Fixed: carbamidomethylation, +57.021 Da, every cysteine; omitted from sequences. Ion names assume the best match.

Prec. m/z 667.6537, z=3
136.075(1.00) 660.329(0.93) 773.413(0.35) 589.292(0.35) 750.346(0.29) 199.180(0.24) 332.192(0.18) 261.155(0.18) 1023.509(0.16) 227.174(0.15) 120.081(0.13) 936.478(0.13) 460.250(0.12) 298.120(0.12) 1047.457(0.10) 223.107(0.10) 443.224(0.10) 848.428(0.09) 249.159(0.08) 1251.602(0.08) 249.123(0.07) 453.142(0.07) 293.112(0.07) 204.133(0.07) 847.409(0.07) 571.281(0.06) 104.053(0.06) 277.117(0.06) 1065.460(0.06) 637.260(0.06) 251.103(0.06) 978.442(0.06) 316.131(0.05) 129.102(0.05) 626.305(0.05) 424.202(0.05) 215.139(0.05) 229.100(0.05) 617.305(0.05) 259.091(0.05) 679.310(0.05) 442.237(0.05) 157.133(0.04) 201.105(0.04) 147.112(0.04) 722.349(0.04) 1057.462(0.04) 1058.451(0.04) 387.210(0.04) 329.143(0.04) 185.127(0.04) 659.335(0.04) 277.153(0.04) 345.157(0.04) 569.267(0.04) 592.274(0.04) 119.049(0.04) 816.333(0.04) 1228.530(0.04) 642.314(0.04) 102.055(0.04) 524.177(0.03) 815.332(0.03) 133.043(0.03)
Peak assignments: y1 at 147.112 | y2 at 204.133 | y3 at 261.155 | y4 at 332.192 | y5 at 460.250 | y6 at 589.292 | y7 at 660.329 | y8 at 773.413 | y8 2+ at 387.210 | y9 at 936.478 | y10 at 1023.509 | y12 at 1251.602 | y12 2+ at 626.305 | b2 at 227.174 | b5 at 679.310 | b6 at 750.346 | b8 at 978.442 | b10 at 1228.530 | y1-H2O at 129.102 | y5-NH3 at 443.224 | y6-H2O at 571.281 | y7-H2O at 642.314 | y11-NH3 2+ at 569.267 | y12-H2O 2+ at 617.305 | b9-H2O at 1047.457 | a2 at 199.180 | a6 at 722.349 | LA-CO internal at 157.133 | LA internal at 185.127 | PM-CO internal at 201.105 | SY-CO internal at 223.107 | PM internal at 229.100 | LY-CO internal at 249.159 | SY internal at 251.103 | LY internal at 277.153 | YE internal at 293.112 | PMS-H2O internal at 298.120 | PMS internal at 316.131 | AEQ internal at 329.143 | YEC internal at 453.142 | YECA internal at 524.177 | PMSYL internal at 592.274 | E immonium at 102.055 | M immonium at 104.053 | C(cam) immonium at 133.043 | Y immonium at 136.075
Best hit: LLYECAPMSYLAEQAGGK
ID confidence: very strong, 99%
Elemental formula: C88H137N21O28S2
Mass error: +0.5 ppm
Taxon: Marchantia polymorpha
Order not shown by the fragments: Y3-C5, P7-M8

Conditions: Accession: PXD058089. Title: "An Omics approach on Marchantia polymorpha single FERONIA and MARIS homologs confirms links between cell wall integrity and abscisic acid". The sample was prepared from Marchantia polymorpha. Sample details: run type: fraction series; material: thallus with rhizoids; pooled conditions: Tak-1, Tak-2, Mpfer-1, Mpmri-1; extract: strong cation exchange fractionation; fraction: SCX fraction 6. The digest was prepared with trypsin. Fragmentation by HCD; spectra measured on Q Exactive Plus.